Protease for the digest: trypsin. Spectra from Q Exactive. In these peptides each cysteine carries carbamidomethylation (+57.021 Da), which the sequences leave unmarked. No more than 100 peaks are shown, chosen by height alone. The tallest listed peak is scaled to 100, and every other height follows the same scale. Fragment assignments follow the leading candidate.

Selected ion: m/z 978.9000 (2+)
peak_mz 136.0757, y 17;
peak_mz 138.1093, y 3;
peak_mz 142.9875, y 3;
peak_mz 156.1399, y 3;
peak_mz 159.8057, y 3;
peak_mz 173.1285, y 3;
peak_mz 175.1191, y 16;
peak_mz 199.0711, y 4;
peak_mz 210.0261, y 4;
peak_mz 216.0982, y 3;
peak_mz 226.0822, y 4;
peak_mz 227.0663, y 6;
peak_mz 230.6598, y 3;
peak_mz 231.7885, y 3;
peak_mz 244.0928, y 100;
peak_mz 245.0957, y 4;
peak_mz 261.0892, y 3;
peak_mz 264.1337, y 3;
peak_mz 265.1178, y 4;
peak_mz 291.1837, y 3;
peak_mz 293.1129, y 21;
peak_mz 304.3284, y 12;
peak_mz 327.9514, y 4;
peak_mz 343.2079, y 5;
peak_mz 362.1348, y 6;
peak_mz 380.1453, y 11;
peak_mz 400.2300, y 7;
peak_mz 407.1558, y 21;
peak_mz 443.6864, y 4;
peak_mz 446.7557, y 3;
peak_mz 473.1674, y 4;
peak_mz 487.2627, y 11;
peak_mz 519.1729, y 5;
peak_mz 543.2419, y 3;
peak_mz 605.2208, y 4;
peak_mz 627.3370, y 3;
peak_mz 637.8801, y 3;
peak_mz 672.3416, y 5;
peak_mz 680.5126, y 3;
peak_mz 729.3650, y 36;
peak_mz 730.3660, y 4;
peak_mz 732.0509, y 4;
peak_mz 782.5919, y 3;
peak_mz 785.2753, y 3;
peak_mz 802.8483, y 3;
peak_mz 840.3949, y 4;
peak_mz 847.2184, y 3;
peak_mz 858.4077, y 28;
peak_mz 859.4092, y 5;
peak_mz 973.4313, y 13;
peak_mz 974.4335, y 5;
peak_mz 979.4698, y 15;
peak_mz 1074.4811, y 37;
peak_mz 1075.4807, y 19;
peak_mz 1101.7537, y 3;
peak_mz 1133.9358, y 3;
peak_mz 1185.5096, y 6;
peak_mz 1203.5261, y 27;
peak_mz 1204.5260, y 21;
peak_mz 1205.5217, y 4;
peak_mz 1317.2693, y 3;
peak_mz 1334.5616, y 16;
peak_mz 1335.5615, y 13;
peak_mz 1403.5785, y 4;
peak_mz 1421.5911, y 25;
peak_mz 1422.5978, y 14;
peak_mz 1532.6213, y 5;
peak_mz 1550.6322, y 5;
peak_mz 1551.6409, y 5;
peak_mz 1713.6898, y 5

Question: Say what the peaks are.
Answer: y1 = 175.1191, y3 = 343.2079, y4 = 400.2300, y5 = 487.2627, y7 = 672.3416, y8 = 729.3650, y9 = 858.4077, y10 = 973.4313, y11 = 1074.4811, y12 = 1203.5261, y13 = 1334.5616, y14 = 1421.5911, y15 = 1550.6322, y16 = 1713.6898, b2 = 244.0928, b3 = 407.1558, y9-H2O = 840.3949, y12-H2O = 1185.5096, y14-H2O = 1403.5785, y15-H2O = 1532.6213, b2-H2O = 226.0822, b2-NH3 = 227.0663, b4-NH3 = 519.1729, b5-H2O = 605.2208, a2 = 216.0982, internal ME = 261.0892, internal YE-CO = 265.1178, internal YE = 293.1129, internal MET = 362.1348, internal YES = 380.1453, immonium Y = 136.0757, b2 isotope = 245.0957, y8 isotope = 730.3660, y9 isotope = 859.4092, y10 isotope = 974.4335, y11 isotope = 1075.4807, y12 isotope = 1204.5260, y12 2nd isotope = 1205.5217, y13 isotope = 1335.5615, y14 isotope = 1422.5978, y15 isotope = 1551.6409

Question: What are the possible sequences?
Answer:
* DQYESMETDEGGQSGPAR (99%)

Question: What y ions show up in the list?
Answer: y1, y3, y4, y5, y7, y8, y9, y10, y11, y12, y13, y14, y15 and y16.

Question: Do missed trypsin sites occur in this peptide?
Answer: It has none.